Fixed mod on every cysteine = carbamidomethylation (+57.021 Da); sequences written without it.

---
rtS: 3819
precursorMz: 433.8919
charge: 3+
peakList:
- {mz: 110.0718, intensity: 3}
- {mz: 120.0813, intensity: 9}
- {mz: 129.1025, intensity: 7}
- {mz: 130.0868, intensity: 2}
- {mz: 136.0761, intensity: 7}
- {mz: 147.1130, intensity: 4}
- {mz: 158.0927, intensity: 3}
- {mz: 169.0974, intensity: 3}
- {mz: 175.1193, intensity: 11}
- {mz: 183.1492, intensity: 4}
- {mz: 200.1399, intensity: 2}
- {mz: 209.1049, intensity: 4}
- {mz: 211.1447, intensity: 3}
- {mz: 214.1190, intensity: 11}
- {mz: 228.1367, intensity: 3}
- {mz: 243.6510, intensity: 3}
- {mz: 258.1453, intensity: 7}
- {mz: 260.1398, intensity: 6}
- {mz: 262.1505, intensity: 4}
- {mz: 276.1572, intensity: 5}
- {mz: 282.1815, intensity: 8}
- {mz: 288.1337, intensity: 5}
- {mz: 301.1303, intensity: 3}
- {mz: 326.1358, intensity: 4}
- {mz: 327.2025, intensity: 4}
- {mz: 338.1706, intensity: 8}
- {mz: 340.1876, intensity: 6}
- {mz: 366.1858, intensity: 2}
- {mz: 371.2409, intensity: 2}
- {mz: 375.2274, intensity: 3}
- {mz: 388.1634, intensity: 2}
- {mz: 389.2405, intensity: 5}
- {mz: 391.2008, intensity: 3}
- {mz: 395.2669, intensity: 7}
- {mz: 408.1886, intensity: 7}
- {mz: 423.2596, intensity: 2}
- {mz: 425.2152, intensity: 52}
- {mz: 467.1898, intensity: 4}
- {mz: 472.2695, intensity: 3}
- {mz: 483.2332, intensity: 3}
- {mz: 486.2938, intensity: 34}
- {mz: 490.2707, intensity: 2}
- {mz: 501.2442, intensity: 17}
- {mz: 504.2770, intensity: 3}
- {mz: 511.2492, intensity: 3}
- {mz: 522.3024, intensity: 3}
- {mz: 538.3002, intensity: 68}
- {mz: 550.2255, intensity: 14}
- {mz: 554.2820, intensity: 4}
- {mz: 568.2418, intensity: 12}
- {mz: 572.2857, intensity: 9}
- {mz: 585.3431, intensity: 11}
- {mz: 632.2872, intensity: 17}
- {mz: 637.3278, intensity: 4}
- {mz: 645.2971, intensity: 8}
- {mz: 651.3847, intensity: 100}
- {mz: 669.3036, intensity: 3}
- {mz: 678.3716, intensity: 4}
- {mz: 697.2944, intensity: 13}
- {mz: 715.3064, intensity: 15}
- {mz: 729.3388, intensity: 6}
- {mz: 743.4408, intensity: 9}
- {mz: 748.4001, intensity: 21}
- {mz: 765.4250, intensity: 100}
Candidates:
1) AHEETFVPLEK | 99%
Modified residues: none; Formula: C59H90N14O19; Calculated monoisotopic mass: 1298.6507 Da; Precursor mass error: +2.5 ppm; Matched intensity: 20%; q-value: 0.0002; Protein: protein-serine/threonine phosphatase (BN1205_017620, B9PHR8); Residues: 292-302; Precursor neutral mass: 1298.654 Da
Assignments: {"y1 +K": 147.1130, "y2 +E": 276.1572, "y3 +L": 389.2405, "y4 +P": 486.2938, "y4^2+": 243.6510, "b2 +AH": 209.1049, "b4 +EE": 467.1898, "b5 +T": 568.2418, "b6 +F": 715.3064, "y1-H2O": 129.1025, "y1-NH3": 130.0868, "y2-H2O": 258.1453, "b5-H2O": 550.2255, "b6-H2O": 697.2944, "imm(H)": 110.0718, "imm(F)": 120.0813}
Further peaks fit a co-eluting peptide: YHSLAPMYYR, 3+, precursor 434.21. Ions: y1 175.1193, b2 301.1303, b3 388.1634, b4 501.2442, b5 572.2857, y4 632.2872, y5 729.3388

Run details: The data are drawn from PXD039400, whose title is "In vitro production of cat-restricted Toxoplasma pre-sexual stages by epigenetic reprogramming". The study's record names Homo sapiens and Toxoplasma gondii RH. Recorded for this sample: strain: RH AP2XII-1 mAID / AP2XI-2 mAID; material: infected human foreskin fibroblast cells; genotype: AP2XII-1 and AP2XI-2 conditional double knockdown (auxin-inducible degron); treatment: indole-3-acetic acid (AP2 depletion); time: 48 h; medium: DMEM with 10% fetal bovine serum. For digestion, trypsin was used. Measured on Q Exactive HF.